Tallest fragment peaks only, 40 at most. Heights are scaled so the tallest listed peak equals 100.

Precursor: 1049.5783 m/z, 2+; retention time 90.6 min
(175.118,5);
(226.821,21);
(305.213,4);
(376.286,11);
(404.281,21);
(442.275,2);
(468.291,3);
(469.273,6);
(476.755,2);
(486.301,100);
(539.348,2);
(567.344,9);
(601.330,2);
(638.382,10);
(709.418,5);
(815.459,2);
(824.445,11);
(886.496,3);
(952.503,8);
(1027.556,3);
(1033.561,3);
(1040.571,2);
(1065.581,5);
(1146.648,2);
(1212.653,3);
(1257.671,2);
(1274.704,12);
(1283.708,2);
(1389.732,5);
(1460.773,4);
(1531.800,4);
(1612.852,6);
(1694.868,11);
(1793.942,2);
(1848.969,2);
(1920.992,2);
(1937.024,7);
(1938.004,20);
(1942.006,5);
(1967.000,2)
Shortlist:
* (tmtpro)-VYAADQLFATLDPTLR (very high, 99%)
Mods: a TMTpro tag on the N-terminus
Share of listed intensity explained: 79%
Bond coverage: 12 of 15
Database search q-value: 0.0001
Neutral mass: 2097.142 Da
Stretches of unproven order: T10-L11, P13-L15
Labelled peaks: [(486.30, "y4"), (404.28, "b1"), (1274.70, "y11"), (1694.87, "y15"), (824.45, "b5"), (376.29, "a1"), (638.38, "b3"), (567.34, "b2"), (952.50, "b6"), (1612.85, "b12"), (469.27, "y4-NH3"), (175.12, "y1"), (1065.58, "b7"), (1389.73, "y12"), (709.42, "b4"), (305.21, "intact tag"), (1531.80, "y14"), (1460.77, "y13"), (468.29, "y4-H2O"), (1212.65, "b8"), (1033.56, "y9"), (886.50, "y8"), (1146.65, "y10"), (601.33, "y5"), (539.35, "a2"), (1257.67, "y11-NH3"), (1040.57, "precursor-H2O++"), (815.46, "y7")]

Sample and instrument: Proteins were digested with trypsin. Spectrometer: Orbitrap Fusion Lumos.